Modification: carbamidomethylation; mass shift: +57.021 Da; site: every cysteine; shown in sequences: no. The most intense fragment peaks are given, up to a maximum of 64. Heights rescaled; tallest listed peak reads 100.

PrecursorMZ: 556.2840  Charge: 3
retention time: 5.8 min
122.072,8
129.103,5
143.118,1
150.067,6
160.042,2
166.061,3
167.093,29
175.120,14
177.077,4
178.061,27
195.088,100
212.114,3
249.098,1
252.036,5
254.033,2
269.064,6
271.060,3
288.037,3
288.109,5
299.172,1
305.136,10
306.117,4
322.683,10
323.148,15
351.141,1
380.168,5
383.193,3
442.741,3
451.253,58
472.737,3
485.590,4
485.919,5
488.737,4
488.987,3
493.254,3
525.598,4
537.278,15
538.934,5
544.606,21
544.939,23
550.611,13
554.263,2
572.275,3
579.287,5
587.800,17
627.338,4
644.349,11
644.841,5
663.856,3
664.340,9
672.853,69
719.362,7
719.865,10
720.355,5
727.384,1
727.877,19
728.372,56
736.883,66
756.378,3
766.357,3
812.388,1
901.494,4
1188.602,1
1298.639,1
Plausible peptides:
  GHQGITGDKEGQQRR	99%
Formula: C66H111N27O24; Cleavages seen: 8 of 14; Source protein: Nonsense-mediated mRNA decay factor SMG7 (Smg7, Q5RJH6); Species: Mus musculus; Measured neutral mass: 1665.830 Da
Fragment annotation:
  175.120 y1
  322.683 y5^2
  901.494 y7
  451.253 y7^2
  537.278 y9^2
  587.800 y10^2
  672.853 y12^2
  736.883 y13^2
  195.088 b2
  323.148 b3
  380.168 b4
  493.254 b5
  766.357 b8
  627.338 y5-NH3
  756.378 y6-NH3
  442.741 y7-NH3^2
  579.287 y10-NH3^2
  664.340 y12-NH3^2
  727.877 y13-H2O^2
  728.372 y13-NH3^2
  177.077 b2-H2O
  305.136 b3-H2O
  306.117 b3-NH3
  167.093 a2
  550.611 p-NH3^3
  299.172 int QGI

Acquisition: Species: Mus musculus. Sample conditions: material: testis lysate; treatment: immunoprecipitation with anti-SMG7. The enzyme used for digestion was trypsin. MS/MS on LTQ Orbitrap Elite, fragmentation by HCD.